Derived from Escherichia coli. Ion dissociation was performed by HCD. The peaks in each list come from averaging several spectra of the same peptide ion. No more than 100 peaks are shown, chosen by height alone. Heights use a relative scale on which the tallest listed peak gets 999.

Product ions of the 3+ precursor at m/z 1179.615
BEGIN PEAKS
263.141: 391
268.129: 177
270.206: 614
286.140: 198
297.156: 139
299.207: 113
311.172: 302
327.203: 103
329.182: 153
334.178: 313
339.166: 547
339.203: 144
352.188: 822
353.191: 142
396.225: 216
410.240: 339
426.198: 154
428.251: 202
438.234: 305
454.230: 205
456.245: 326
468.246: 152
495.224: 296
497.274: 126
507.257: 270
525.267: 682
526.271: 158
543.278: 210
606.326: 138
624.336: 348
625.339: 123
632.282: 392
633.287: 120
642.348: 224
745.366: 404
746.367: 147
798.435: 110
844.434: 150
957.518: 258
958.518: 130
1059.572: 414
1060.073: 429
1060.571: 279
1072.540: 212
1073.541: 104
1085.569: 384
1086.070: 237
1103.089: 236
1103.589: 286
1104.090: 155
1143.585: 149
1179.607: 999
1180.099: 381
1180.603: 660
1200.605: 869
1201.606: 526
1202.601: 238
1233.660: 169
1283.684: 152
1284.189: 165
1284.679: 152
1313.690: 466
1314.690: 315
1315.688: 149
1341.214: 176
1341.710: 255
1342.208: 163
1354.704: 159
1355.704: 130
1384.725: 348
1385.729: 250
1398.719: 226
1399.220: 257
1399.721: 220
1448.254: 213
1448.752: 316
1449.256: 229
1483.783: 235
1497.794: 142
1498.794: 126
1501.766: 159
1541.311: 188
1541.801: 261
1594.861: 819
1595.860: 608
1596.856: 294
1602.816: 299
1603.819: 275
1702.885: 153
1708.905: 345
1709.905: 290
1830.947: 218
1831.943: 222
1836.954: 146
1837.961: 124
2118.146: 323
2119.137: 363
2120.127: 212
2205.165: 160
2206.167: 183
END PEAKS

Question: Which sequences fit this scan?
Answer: EVGAVSVVDN(deam)TFLSPALQNPLALGADLVLHSC(cam)TK (very high)

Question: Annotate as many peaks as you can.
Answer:
495.224  y4
632.282  y5
745.366  y6
844.434  y7
957.518  y8
1143.585  y10
1200.605  y11
1313.690  y12
1384.725  y13
1497.794  y14
1594.861  y15
1708.905  y16
1836.954  y17
2118.146  y20
1059.572  y20++
2205.165  y21
1103.089  y21++
1283.684  y24++
1341.214  y25++
1398.719  y26++
1448.254  y27++
1541.311  y29++
1103.589  y32+++
286.140  b3
456.245  b5
543.278  b6
642.348  b7
268.129  b3-H2O
339.166  b4-H2O
438.234  b5-H2O
525.267  b6-H2O
624.336  b7-H2O
428.251  a5
1179.607  precursor+++
327.203  internal VGAV
396.225  internal NPLA
410.240  internal PALQ
526.271  b6-H2O M+1
625.339  b7-H2O M+1
633.287  y5 M+1
746.367  y6 M+1
958.518  y8 M+1
1060.073  y20++ M+1
1060.571  y20++ M+2
1201.606  y11 M+1
1202.601  y11 M+2
1284.189  y24++ M+1
1284.679  y24++ M+2
1314.690  y12 M+1
1315.688  y12 M+2
1341.710  y25++ M+1
1342.208  y25++ M+2
1385.729  y13 M+1
1399.220  y26++ M+1
1399.721  y26++ M+2
1448.752  y27++ M+1
1449.256  y27++ M+2
1498.794  y14 M+1
1541.801  y29++ M+1
1595.860  y15 M+1
1596.856  y15 M+2
1709.905  y16 M+1
1837.961  y17 M+1
2119.137  y20 M+1
2120.127  y20 M+2
2206.167  y21 M+1